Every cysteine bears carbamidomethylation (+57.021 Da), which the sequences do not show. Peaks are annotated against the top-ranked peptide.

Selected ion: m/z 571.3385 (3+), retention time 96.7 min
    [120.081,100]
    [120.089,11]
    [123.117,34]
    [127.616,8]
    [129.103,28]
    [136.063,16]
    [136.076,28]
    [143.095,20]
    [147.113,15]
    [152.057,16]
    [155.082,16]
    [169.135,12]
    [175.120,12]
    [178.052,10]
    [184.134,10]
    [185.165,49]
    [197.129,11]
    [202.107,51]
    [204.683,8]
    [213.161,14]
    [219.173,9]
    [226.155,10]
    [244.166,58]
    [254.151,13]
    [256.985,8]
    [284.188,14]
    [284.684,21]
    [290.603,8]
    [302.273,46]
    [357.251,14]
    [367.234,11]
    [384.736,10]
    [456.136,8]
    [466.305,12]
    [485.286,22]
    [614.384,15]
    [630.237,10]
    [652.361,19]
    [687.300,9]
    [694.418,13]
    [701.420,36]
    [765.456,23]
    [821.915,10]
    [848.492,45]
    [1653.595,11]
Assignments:
- 147.113: y1 +K
- 244.166: y2 +P
- 357.251: y3 +L
- 614.384: y6 +SGI
- 701.420: y7 +S
- 848.492: y8 +F
- 213.161: b2 +VI
- 367.234: b4 +GP
- 466.305: b5 +V
- 694.418: b7 +ID
- 765.456: b8 +A
- 129.103: y1-H2O
- 226.155: y2-H2O
- 185.165: a2
- 155.082: GP internal
- 169.135: PV-CO internal
- 197.129: PV internal
- 254.151: GPV internal
- 120.081: F immonium
Top hit: VIGPVIDAVFSSGILPK
ID confidence: 0.99
Calculated monoisotopic mass: 1710.9920 Da; Backbone bonds with an ion: 11 of 16; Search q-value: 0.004; Source protein: ATP synthase subunit beta, chloroplastic (atpB, D1J7B4); Protein positions: 20-36; Protein's organism: Ectocarpus siliculosus; Precursor neutral mass: 1710.994 Da; Cleavage: one end was not made by the enzyme; Order not shown by the fragments: V1-I2, G3-P4, I6-D7, S12-I14

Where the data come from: The analysed material came from Ectocarpus siliculosus. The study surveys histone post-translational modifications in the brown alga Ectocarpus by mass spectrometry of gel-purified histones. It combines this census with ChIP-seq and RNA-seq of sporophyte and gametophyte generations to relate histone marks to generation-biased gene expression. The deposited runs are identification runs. Recorded for this sample: strain: Ec32; material: histones from isolated nuclei; extract: acid-extracted histones, SDS-PAGE gel band, protease digest. The proteins were cleaved with trypsin. The instrument in this experiment was Q Exactive HF-X; ions were fragmented by HCD.